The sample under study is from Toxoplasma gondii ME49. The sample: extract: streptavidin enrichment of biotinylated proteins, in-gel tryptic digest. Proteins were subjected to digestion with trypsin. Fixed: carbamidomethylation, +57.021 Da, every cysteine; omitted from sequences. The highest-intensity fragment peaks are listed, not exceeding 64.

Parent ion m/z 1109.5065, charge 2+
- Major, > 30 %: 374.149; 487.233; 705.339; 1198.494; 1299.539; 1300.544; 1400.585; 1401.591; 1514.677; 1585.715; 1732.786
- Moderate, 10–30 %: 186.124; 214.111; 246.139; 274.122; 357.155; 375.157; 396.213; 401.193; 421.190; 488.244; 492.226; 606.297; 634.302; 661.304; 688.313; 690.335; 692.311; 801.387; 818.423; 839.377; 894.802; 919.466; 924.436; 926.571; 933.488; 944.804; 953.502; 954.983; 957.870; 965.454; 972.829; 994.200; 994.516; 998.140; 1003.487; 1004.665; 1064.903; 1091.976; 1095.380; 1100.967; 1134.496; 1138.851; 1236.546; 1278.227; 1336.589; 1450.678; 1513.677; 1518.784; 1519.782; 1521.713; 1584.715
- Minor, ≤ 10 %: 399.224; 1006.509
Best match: NVCLFALTTPM[Oxidation]DFGTEEEK (confident)
Formula: C96H148N22O34S2; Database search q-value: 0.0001; Protein match: Acetyl-CoA carboxylase ACC1 (ACC1, S8FE00); Protein's organism: Toxoplasma gondii; Measured neutral mass: 2216.998 Da; Residues the ladder does not order: N1-C3, P10-D12, G14-K19
Assigned peaks: 186.124 (a2) | 374.149 (b3) | 421.190 (int CLF) | 487.233 (b4) | 492.226 (int CLFA) | 634.302 (b5) | 688.313 (b6-NH3) | 692.311 (y6) | 705.339 (b6) | 818.423 (b7) | 839.377 (y7) | 919.466 (b8) | 1003.487 (b9-NH3) | 1134.496 (y10-CH4SO) | 1198.494 (y10) | 1299.539 (y11) | 1336.589 (y12-CH4SO) | 1400.585 (y12) | 1513.677 (y13) | 1584.715 (y14) | 1585.715 (y14 iso1)